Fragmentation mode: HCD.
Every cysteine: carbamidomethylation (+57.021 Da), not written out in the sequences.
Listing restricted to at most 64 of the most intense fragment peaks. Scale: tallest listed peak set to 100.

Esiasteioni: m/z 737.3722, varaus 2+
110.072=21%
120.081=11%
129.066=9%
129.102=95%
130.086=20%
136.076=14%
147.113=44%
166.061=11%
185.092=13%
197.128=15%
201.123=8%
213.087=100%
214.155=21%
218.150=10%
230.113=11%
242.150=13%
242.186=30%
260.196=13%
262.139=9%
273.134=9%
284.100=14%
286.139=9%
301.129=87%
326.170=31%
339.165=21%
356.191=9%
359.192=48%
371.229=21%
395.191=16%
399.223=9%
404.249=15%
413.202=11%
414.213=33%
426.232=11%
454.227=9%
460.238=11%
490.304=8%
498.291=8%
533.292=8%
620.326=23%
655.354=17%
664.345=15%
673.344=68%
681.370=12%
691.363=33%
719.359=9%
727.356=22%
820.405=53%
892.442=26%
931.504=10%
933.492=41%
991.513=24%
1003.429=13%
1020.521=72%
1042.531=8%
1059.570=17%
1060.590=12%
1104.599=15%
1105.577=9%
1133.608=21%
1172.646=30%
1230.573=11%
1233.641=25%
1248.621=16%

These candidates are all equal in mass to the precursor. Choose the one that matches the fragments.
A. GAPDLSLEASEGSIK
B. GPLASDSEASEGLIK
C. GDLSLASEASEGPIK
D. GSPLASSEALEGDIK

Answer A: GAPDLSLEASEGSIK. b and y ions matched: 14 for A, 4 for B, 3 for C and 3 for D.

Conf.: 90%
Ions assigned:
mz,ion
129.102,y(1)-H2O
1020.521,y(10)
673.344,y(13) 2+
820.405,y(8)
147.113,y(1)
933.492,y(9)
691.363,y(7)
326.170,internal-PDL
620.326,y(6)
1133.608,y(11)
130.086,y(1)-NH3
1248.621,y(12)
404.249,y(4)
664.345,y(13)-H2O 2+
260.196,y(2)
426.232,a(5)
413.202,internal-PDLS
454.227,b(5)
129.066,b(2)
533.292,y(5)
Further peaks fit a co-eluting peptide: LKEIVAESDVMLK (2+), giving b(2) 242.186, b(3) 371.229, y(4) 490.304, y(8) 892.442, y(9) 991.513, y(10) 1104.599, y(11) 1233.641